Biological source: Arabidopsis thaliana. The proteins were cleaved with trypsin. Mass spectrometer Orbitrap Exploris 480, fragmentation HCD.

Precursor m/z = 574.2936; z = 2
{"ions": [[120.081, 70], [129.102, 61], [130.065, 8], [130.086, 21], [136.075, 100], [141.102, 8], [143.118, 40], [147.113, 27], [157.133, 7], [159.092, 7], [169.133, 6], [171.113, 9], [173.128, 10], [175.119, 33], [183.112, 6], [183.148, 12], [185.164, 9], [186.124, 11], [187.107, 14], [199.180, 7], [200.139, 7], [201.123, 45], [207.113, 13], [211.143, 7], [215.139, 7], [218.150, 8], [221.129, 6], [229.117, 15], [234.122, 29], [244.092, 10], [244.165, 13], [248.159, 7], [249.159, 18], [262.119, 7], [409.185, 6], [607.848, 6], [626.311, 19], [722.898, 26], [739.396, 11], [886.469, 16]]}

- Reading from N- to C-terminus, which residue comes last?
  Lysine, written K.

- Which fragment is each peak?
  147.113 (y1), 248.159 (y2), 626.311 (y6), 739.396 (y7), 886.469 (y8), 262.119 (b2), 409.185 (b3), 129.102 (y1-H2O), 130.086 (y1-NH3), 234.122 (a2), 120.081 (imm F), 136.075 (imm Y)

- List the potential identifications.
  NFFLAGSYTK
ID confidence: confident
Alternative assignments: none

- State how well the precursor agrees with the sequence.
  Calculated m/z 574.2928 implies an error of +1.5 ppm.